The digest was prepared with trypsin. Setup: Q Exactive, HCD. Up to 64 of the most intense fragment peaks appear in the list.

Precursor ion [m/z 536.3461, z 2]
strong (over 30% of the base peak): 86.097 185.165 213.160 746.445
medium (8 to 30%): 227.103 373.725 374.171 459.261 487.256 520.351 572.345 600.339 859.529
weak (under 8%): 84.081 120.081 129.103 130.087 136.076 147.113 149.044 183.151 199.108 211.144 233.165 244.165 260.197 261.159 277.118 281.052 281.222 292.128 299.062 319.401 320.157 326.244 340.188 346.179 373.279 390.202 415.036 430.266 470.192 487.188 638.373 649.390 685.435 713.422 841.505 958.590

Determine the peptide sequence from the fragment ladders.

The precursor appears at m/z 536.3461 with charge 2+; its neutral mass is 1070.678 Da.

From the C-terminus, the y series, with water plus one proton (19.018) as its origin:
y1 147.113: +128.095 = K
y2 260.197: +113.084 = L/I
y3 373.279: +113.082 = L/I
y4 520.351: +147.072 = F
y5 649.390: +129.039 = E
y6 746.445: +97.055 = P
y7 859.529: +113.084 = L/I
y8 958.590: +99.061 = V
Intact peptide (MH+) less the final y ion: 113.09 = L/I

Beginning at a proton (1.007), read the b ions from the N-terminus:
b2 213.160: +212.153 = possibly L/I + V
b3 326.244: +113.084 = L/I

The matched peptide is IVIPEFLLK, calculated mass 1070.674 Da. The mass differences alone cannot distinguish L from I.

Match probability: 0.99
What each peak is: imm. K-NH3 at 84.081 | imm. L/I at 86.097 | imm. F at 120.081 | y1-H2O at 129.103 | y1-NH3 at 130.087 | y1 at 147.113 | internal IP-CO at 183.151 | a2 at 185.165 | internal PE-CO at 199.108 | internal IP at 211.144 | b2 at 213.160 | internal PE at 227.103 | internal FL-CO at 233.165 | y2 at 260.197 | internal FL at 261.159 | internal EF at 277.118 | b3 at 326.244 | internal IPE at 340.188 | y3 at 373.279 | y6^2+ at 373.725 | internal PEF at 374.171 | internal EFL at 390.202 | y7^2+ at 430.266 | internal IPEF at 487.256 | y4 at 520.351 | internal PEFLL at 600.339 | y5 at 649.390 | y6 at 746.445 | y7 at 859.529 | y8 at 958.590